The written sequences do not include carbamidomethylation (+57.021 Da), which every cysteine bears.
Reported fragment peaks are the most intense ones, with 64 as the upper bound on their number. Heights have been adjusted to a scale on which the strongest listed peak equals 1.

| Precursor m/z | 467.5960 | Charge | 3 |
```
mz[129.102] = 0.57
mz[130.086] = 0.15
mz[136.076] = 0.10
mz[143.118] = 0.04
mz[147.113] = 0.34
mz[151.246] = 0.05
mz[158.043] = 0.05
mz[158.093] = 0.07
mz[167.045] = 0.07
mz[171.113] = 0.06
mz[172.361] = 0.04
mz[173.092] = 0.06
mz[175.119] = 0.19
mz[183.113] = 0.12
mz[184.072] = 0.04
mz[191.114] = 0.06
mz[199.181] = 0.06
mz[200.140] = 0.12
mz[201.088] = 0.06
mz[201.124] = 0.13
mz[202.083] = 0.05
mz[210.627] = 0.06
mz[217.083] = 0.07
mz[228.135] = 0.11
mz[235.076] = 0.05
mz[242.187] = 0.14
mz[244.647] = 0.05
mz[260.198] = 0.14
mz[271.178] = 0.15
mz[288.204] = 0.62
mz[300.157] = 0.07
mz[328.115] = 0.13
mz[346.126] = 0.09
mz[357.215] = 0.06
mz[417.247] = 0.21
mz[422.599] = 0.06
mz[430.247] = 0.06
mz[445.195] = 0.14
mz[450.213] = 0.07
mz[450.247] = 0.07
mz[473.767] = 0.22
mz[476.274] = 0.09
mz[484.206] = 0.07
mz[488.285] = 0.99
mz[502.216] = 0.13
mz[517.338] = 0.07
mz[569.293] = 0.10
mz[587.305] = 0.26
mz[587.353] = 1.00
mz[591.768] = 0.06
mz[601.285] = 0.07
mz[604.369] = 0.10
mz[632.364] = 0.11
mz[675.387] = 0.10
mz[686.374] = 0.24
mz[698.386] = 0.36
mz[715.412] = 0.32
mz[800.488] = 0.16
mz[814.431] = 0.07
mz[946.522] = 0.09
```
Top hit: LKDTEVQVAELR, 99%
Chemical formula: C60H105N17O21
Monoisotopic mass: 1399.7671 Da
Error: -0.7 ppm
Organism: Plasmodium berghei
Order taken from the database: L1-K2, T4-E5
Peak annotations:
```
mz[129.102] = 0.57 none
mz[130.086] = 0.15 none
mz[136.076] = 0.10 none
mz[143.118] = 0.04 internal-VA-CO
mz[147.113] = 0.34 none
mz[151.246] = 0.05 none
mz[158.043] = 0.05 none
mz[158.093] = 0.07 y(1)-NH3
mz[167.045] = 0.07 none
mz[171.113] = 0.06 internal-VA
mz[172.361] = 0.04 none
mz[173.092] = 0.06 internal-AE-CO
mz[175.119] = 0.19 y(1)
mz[183.113] = 0.12 none
mz[184.072] = 0.04 none
mz[191.114] = 0.06 none
mz[199.181] = 0.06 none
mz[200.140] = 0.12 internal-VQ-CO
mz[201.088] = 0.06 internal-AE
mz[201.124] = 0.13 none
mz[202.083] = 0.05 none
mz[210.627] = 0.06 none
mz[217.083] = 0.07 internal-DT
mz[228.135] = 0.11 internal-VQ
mz[235.076] = 0.05 none
mz[242.187] = 0.14 b(2)
mz[244.647] = 0.05 y(4)++
mz[260.198] = 0.14 none
mz[271.178] = 0.15 y(2)-NH3
mz[288.204] = 0.62 y(2)
mz[300.157] = 0.07 internal-VAE
mz[328.115] = 0.13 internal-DTE-H2O
mz[346.126] = 0.09 internal-DTE
mz[357.215] = 0.06 b(3)
mz[417.247] = 0.21 y(3)
mz[422.599] = 0.06 none
mz[430.247] = 0.06 none
mz[445.195] = 0.14 internal-DTEV
mz[450.213] = 0.07 none
mz[450.247] = 0.07 none
mz[473.767] = 0.22 none
mz[476.274] = 0.09 none
mz[484.206] = 0.07 none
mz[488.285] = 0.99 y(4)
mz[502.216] = 0.13 none
mz[517.338] = 0.07 none
mz[569.293] = 0.10 b(5)-H2O
mz[587.305] = 0.26 b(5)
mz[587.353] = 1.00 y(5)
mz[591.768] = 0.06 none
mz[601.285] = 0.07 none
mz[604.369] = 0.10 none
mz[632.364] = 0.11 none
mz[675.387] = 0.10 none
mz[686.374] = 0.24 b(6)
mz[698.386] = 0.36 y(6)-NH3
mz[715.412] = 0.32 y(6)
mz[800.488] = 0.16 none
mz[814.431] = 0.07 b(7)
mz[946.522] = 0.09 none
```

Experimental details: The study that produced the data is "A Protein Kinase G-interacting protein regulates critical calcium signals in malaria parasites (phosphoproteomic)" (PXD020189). Sample species: Plasmodium berghei ANKA. enzyme=trypsin. The peptides were measured on Orbitrap Fusion Lumos.